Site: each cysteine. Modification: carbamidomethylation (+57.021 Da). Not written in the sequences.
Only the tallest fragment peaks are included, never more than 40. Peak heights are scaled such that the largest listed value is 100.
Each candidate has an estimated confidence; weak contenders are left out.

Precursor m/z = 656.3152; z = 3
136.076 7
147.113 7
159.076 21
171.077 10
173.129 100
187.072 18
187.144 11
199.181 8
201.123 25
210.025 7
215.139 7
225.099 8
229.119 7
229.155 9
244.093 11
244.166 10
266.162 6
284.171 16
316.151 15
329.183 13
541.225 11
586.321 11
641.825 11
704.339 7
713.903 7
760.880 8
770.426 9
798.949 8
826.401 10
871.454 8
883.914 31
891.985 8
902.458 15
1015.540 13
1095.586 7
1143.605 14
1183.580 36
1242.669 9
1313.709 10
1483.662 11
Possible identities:
  SLDMLSHPQDSMELVHK 0.90
Elemental formula: C83H135N23O28S2 | Calculated mass: 1965.9288 Da | Intensity explained: 51% | Bond coverage: 7 of 16 | Organism: Homo sapiens | Measured neutral mass: 1965.924 Da
Annotated peaks:
136.076 7 none
147.113 7 y1
159.076 21 none
171.077 10 none
173.129 100 a2
187.072 18 none
187.144 11 none
199.181 8 none
201.123 25 b2
210.025 7 none
215.139 7 none
225.099 8 int. SH
229.119 7 int. LD
229.155 9 none
244.093 11 int. QD
244.166 10 none
266.162 6 y2-18
284.171 16 y2
316.151 15 b3
329.183 13 none
541.225 11 none
586.321 11 none
641.825 11 none
704.339 7 y12^2
713.903 7 none
760.880 8 y13^2
770.426 9 none
798.949 8 none
826.401 10 y14^2
871.454 8 none
883.914 31 y15^2
891.985 8 none
902.458 15 none
1015.540 13 none
1095.586 7 none
1143.605 14 none
1183.580 36 y10
1242.669 9 none
1313.709 10 none
1483.662 11 none

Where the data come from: Source organism: Homo sapiens. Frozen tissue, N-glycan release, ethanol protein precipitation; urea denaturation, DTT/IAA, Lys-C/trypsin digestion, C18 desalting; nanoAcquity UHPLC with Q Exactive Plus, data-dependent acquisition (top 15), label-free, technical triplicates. The sample: material: lung tissue; clinical group: lung adenocarcinoma tumor; method: nanoLC-MS/MS, Q Exactive Plus, data-dependent, label-free. Fragmentation technique: HCD.